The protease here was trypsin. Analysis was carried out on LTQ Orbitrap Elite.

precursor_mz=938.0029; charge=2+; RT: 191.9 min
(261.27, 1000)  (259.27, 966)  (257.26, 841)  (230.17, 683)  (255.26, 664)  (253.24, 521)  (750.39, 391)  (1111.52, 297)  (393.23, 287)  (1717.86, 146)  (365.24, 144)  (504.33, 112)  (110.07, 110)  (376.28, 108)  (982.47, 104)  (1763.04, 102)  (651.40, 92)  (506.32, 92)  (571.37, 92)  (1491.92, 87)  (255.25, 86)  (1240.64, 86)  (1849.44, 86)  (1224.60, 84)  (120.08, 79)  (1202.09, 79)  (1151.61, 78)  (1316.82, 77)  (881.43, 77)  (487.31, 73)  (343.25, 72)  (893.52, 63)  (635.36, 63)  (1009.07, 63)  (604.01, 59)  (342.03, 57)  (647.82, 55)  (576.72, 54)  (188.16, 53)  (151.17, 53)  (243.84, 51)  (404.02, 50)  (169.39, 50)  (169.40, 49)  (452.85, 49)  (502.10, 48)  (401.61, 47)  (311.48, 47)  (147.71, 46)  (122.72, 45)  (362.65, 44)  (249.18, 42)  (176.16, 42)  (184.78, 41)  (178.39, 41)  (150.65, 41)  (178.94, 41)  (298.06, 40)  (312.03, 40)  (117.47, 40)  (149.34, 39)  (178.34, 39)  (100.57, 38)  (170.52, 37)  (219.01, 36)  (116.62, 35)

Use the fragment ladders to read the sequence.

With a charge of 2+, the precursor at m/z 938.0029 amounts to 1873.991 Da as a neutral molecule.

From a start of water plus a proton (19.018), the y ions read from the C-terminal end:
y1 376.28: +357.26 = K(+229.16)
y2 504.33: +128.05 = Q
y3 651.40: +147.07 = F
y5 893.52: +242.12 = maybe E + L/I, or N + Q; order not shown
y? 1240.64: +347.12 = an unresolved gap
Gap from the last y ion to MH+: 634.36 = an unresolved gap

Stepping through the b ions from the N-terminus, beginning from a proton (1.007):
b1 393.23: +392.22 = Y with the terminal +229.16
b2 506.32: +113.09 = L/I
b3 635.36: +129.04 = E
b4 750.39: +115.03 = D
b5 881.43: +131.04 = M
b6 982.47: +101.04 = T
b7 1111.52: +129.05 = E
b8 1224.60: +113.08 = L/I
From the last b ion up to MH+ less water: 632.39 = an unresolved gap

We match the spectrum to [+229.1629]-YIEDMTEIFQK[+229.1629], calculated mass 1873.990 Da. The masses do not tell L from I, so that choice is not read from the ladders.

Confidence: near certain, 99%
Explained peaks: y1 at 376.28, y2 at 504.33, y3 at 651.40, y5 at 893.52, y8 at 1240.64, b1 at 393.23, b2 at 506.32, b3 at 635.36, b4 at 750.39, b5 at 881.43, b6 at 982.47, b7 at 1111.52, b8 at 1224.60, y2-NH3 at 487.31, a1 at 365.24, Imm-F at 120.08, intact tag at 230.17